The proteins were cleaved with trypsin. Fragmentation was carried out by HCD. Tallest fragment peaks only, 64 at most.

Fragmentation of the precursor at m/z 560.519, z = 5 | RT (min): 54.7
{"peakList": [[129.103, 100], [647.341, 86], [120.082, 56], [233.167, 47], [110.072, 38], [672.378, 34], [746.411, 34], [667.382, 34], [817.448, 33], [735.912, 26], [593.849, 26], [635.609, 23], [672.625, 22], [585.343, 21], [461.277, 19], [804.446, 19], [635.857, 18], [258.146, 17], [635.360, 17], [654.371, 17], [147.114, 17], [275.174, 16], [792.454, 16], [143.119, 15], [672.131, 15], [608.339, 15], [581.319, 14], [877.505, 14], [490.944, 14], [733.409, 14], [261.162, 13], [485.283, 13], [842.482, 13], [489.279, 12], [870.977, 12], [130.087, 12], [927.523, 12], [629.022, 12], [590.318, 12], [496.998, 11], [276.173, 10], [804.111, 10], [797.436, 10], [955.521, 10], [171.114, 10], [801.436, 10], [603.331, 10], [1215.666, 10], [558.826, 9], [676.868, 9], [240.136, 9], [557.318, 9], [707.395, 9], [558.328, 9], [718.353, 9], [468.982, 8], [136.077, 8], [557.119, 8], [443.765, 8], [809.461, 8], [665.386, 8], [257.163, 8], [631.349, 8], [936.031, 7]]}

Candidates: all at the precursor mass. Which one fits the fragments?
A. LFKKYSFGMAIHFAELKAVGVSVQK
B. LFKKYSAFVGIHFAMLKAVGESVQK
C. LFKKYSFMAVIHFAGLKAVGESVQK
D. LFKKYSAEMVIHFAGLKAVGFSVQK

C, that is, LFKKYSFMAVIHFAGLKAVGESVQK. b and y ions matched: 6 for A, 12 for B, 24 for C and 7 for D.

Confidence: very strong
Marked peaks: 147.11 = y_1; 275.17 = y_2; 461.28 = y_4; 590.32 = y_5; 647.34 = y_6; 746.41 = y_7; 817.45 = y_8; 558.33 = y_11^2+; 593.85 = y_12^2+; 667.38 = y_13^2+; 735.91 = y_14^2+; 490.94 = y_14^3+; 792.45 = y_15^2+; 877.51 = y_17^2+; 585.34 = y_17^3+; 629.02 = y_18^3+; 804.11 = y_22^3+; 261.16 = b_2; 1215.67 = b_10; 608.34 = b_10^2+; 733.41 = b_12^2+; 489.28 = b_12^3+; 870.98 = b_15^2+; 927.52 = b_16^2+; 129.10 = y_1-H2O; 130.09 = y_1-NH3; 257.16 = y_2-H2O; 258.15 = y_2-NH3; 233.17 = a_2; 557.12 = prec-NH3^5+; 143.12 = AV-CO internal; 171.11 = AV internal; 276.17 = FK internal; 110.07 = immonium H; 120.08 = immonium F; 136.08 = immonium Y; 557.32 = prec-NH3^5+ isotope; 558.83 = y_11^2+ isotope; 804.45 = y_22^3+ isotope